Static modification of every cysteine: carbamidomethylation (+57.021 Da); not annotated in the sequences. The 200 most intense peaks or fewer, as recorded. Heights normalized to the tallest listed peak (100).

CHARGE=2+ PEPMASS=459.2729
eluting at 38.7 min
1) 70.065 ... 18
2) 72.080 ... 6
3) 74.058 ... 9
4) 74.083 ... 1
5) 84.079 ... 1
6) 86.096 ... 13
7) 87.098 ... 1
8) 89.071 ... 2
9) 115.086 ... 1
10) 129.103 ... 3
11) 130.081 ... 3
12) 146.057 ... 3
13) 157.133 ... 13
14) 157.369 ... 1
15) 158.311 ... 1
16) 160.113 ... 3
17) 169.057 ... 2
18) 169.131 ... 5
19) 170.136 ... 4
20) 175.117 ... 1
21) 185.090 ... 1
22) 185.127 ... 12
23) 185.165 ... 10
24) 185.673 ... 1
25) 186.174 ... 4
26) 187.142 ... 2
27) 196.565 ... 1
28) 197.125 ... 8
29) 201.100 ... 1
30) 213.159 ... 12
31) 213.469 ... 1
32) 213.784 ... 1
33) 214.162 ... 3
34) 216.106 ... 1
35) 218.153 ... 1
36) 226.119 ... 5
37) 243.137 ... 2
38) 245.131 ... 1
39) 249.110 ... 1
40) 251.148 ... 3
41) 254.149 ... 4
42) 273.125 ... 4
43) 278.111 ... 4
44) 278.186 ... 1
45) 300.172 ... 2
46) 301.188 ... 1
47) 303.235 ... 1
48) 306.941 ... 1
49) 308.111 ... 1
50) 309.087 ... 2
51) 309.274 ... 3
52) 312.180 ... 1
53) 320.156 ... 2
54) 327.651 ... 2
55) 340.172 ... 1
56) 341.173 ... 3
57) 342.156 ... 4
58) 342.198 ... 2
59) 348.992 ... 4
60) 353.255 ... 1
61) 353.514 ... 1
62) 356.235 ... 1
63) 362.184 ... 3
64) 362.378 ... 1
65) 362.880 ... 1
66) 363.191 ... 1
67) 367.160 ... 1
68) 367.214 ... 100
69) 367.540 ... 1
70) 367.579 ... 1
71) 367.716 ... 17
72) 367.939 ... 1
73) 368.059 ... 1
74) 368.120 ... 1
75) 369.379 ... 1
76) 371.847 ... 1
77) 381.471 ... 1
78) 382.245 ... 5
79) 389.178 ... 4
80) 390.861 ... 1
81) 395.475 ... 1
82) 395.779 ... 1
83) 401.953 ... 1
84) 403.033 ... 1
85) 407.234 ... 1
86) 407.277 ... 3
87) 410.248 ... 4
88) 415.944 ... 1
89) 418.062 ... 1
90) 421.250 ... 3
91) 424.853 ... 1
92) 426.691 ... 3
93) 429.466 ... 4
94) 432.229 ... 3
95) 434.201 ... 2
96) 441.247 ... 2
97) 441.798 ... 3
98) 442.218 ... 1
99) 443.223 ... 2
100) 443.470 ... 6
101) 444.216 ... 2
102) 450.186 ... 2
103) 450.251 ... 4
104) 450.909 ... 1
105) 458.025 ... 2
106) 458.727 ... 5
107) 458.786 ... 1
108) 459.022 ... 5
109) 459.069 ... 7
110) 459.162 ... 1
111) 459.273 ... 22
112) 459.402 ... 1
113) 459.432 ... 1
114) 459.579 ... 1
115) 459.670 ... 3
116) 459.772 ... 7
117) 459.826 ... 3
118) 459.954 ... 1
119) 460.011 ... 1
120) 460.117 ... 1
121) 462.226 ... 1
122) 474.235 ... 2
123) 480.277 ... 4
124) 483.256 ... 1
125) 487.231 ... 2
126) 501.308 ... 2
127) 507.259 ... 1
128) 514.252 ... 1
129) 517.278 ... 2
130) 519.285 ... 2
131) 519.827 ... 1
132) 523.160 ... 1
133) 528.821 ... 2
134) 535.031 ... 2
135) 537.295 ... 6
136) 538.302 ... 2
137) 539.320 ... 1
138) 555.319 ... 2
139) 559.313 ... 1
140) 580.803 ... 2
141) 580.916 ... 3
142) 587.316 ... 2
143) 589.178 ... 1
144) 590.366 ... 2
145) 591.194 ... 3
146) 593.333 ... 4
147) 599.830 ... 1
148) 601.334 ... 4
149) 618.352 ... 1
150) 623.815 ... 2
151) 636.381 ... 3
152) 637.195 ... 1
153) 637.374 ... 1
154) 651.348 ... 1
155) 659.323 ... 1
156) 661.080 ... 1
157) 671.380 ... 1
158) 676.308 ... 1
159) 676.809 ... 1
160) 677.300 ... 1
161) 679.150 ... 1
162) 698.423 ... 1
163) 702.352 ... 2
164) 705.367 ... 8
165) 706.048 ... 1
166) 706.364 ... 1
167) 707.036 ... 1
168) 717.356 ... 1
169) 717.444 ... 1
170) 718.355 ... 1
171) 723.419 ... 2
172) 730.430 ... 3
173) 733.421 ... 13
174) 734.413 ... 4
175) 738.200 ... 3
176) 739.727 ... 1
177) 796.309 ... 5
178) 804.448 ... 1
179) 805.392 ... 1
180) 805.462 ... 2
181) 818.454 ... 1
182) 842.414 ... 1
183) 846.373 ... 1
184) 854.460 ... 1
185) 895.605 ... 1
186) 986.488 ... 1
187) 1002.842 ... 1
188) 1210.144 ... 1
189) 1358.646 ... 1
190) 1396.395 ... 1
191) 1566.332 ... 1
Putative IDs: {"LAPVGYGIK": "85%"}
Mods: none | Calculated monoisotopic mass: 916.5382 Da | Error: -7.6 ppm | Bonds covered: 6 of 8 | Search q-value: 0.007 | Protein match: Elongation factor 1-delta (L484_004606, W9S9G6) | Order taken from the database: G7-K9
Ions assigned:
mz,ion
70.065,imm P
72.080,imm V
86.096,imm L/I
87.098,imm L/I 13C
129.103,y1-H2O+
157.133,a2+
169.131,int(PV-CO)
185.127,b2+
197.125,int(PV)
254.149,int(PVG)
278.111,int(GYG)
320.156,int(VGY)
367.214,y7++
367.716,y7++ 13C
459.273,p++
474.235,int(PVGYG)
480.277,y4+
537.295,y5+
538.302,y5+ 13C
587.316,int(PVGYGI)
601.334,b6+
636.381,y6+
733.421,y7+
804.448,y8+

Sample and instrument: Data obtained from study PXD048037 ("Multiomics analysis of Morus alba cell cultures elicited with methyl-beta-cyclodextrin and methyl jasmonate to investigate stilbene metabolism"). The sample was obtained from Morus alba. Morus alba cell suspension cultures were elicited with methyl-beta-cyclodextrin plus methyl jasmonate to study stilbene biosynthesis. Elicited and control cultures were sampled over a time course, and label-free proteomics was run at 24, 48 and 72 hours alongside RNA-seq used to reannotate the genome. The digesting enzyme was trypsin. Tandem mass spectra were obtained on 6550 iFunnel Q-TOF LC/MS by means of CID fragmentation.